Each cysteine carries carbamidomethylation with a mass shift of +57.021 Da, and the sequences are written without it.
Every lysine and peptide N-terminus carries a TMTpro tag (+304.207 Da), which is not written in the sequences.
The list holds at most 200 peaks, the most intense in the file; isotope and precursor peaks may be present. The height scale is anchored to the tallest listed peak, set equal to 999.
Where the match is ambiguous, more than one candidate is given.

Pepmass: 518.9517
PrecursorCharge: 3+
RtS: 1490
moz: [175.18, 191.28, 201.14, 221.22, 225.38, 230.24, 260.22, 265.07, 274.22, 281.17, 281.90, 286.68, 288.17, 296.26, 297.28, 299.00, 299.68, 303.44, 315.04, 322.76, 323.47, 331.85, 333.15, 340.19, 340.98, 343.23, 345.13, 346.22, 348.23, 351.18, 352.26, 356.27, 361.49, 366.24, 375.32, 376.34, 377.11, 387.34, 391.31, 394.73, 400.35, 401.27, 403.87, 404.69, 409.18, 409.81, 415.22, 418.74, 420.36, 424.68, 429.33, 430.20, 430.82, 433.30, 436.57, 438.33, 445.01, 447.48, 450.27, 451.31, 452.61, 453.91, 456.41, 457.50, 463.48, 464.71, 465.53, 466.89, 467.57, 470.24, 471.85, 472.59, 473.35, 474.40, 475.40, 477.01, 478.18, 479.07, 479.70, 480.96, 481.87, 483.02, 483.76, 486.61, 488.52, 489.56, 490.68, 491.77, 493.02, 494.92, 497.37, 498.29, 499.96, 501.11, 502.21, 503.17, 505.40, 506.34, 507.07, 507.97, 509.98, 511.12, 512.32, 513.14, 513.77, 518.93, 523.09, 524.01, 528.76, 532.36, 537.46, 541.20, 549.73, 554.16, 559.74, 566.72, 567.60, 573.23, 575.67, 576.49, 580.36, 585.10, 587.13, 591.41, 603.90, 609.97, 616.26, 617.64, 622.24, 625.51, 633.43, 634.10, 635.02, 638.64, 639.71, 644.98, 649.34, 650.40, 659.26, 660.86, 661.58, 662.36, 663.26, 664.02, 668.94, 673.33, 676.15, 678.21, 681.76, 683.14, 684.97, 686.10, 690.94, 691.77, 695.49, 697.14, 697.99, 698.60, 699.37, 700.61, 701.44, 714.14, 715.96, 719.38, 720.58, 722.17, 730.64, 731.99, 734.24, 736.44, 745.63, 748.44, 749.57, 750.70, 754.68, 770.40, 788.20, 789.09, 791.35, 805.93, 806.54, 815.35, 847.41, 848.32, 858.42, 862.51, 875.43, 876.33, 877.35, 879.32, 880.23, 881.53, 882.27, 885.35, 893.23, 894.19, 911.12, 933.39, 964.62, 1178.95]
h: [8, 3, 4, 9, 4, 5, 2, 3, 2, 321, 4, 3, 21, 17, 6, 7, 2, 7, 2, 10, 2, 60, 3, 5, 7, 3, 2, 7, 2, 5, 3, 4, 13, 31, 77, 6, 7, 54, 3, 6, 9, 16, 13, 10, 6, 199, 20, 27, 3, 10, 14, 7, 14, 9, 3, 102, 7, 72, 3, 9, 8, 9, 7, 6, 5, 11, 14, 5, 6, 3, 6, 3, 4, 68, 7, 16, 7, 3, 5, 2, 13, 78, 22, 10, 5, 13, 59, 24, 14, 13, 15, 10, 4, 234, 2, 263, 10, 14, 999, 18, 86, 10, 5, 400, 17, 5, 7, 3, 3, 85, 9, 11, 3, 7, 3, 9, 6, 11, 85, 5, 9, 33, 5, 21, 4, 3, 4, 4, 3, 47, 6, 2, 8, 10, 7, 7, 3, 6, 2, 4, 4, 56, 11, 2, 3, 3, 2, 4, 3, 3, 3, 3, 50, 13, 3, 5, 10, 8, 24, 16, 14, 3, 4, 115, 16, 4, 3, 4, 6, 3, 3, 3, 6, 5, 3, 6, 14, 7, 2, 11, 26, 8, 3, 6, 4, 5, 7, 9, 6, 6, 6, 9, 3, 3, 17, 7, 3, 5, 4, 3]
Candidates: {"SAQASSGSTSVLR": 0.99}
Calculated monoisotopic mass: 1553.8334 Da
Cleavages seen: 8 of 12
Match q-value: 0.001
Protein's organism: Homo sapiens
Measured neutral mass: 1553.833 Da
Ions assigned: y2 = 288.17 | y3 = 387.34 | b6-H2O 2+ = 409.81 | b6 2+ = 418.74 | b7-H2O 2+ or y9-H2O 2+ = 438.33 | y4 = 474.40 | y4 isotope = 475.40 | y10 2+ = 483.02 | b8 2+ = 490.68 | p-H2O 3+ = 513.14 | b9-H2O 2+ = 532.36 | y5 or b10-H2O 2+ = 575.67 | b10 2+ = 585.10 | b3 = 591.41 | b11-H2O 2+ = 625.51 | b12 2+ = 690.94 | y7 = 719.38 | y8 = 806.54

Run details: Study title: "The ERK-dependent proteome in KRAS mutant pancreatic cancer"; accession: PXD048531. The biological material was derived from Homo sapiens. The sample: material: cultured cells; health: pancreatic ductal adenocarcinoma (KRAS mutant); extract: total peptides (global proteome); multiplexed conditions: SCH772984 1 uM vs vehicle (DMSO), 1 h and 24 h; fraction: 15. The sample was digested using trypsin. These are CID spectra acquired on Orbitrap Fusion Lumos. The fragment scans are low resolution (about ±0.5 m/z).